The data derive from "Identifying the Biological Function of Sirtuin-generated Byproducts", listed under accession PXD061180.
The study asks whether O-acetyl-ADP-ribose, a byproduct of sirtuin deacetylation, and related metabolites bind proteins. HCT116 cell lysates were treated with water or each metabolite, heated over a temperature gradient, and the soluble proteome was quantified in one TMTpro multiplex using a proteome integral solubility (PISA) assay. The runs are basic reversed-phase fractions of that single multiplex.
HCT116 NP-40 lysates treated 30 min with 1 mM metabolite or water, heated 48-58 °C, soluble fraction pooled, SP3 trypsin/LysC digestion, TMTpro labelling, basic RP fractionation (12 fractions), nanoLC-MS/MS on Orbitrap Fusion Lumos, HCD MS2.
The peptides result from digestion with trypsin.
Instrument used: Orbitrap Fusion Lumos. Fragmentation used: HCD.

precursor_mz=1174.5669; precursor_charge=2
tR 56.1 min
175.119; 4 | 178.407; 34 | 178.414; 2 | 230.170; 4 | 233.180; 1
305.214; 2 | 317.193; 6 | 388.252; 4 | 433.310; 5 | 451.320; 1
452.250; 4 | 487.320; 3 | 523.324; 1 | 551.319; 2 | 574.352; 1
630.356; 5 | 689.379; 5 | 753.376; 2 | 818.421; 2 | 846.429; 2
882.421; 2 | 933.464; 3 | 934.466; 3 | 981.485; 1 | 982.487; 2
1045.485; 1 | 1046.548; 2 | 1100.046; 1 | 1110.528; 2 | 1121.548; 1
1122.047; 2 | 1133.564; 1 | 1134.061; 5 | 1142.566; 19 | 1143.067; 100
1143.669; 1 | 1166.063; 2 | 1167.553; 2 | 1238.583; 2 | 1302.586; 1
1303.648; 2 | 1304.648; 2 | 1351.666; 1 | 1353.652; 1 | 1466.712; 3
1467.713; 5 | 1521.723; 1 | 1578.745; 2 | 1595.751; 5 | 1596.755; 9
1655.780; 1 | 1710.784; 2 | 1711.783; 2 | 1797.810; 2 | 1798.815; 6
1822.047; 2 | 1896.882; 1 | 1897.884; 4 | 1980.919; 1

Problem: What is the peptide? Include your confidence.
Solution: (+304.21)-M(+15.99)VSDEYEQLSSEALEAAR
Probability correct: 0.99

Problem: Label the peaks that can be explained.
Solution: 1142.566 = parent-CH4SO(2+); 1596.755 = y14 M+1; 317.193 = y3; 630.356 = y6; 689.379 = b4-CH4SO; 1595.751 = y14; 1467.713 = y13 M+1; 175.119 = y1; 452.250 = b1; 1466.712 = y13; 934.466 = y9 M+1; 933.464 = y9; 487.320 = b2-CH4SO; 753.376 = b4; 1046.548 = y10; 818.421 = b5-CH4SO; 1304.648 = y12 M+1; 1166.063 = parent-NH3(2+); 1711.783 = y15 M+1; 305.214 = cleaved tag; 1238.583 = b8-CH4SO; 1797.810 = y16; 1303.648 = y12; 1110.528 = b7-CH4SO; 882.421 = b5; 982.487 = b6-CH4SO M+1; 846.429 = y8; 551.319 = b2; 1710.784 = y15; 981.485 = b6-CH4SO; 1045.485 = b6; 1351.666 = b9-CH4SO; 574.352 = b3-CH4SO; 1896.882 = y17; 1302.586 = b8; 523.324 = a2

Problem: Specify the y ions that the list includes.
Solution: y1, y3, y6, y8, y9, y10, y12, y13, y14, y15, y16 and y17.

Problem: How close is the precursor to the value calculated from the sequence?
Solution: The calculated m/z equals 1174.5660; accordingly, the error equals +0.8 ppm.

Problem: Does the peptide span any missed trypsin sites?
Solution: The peptide contains none.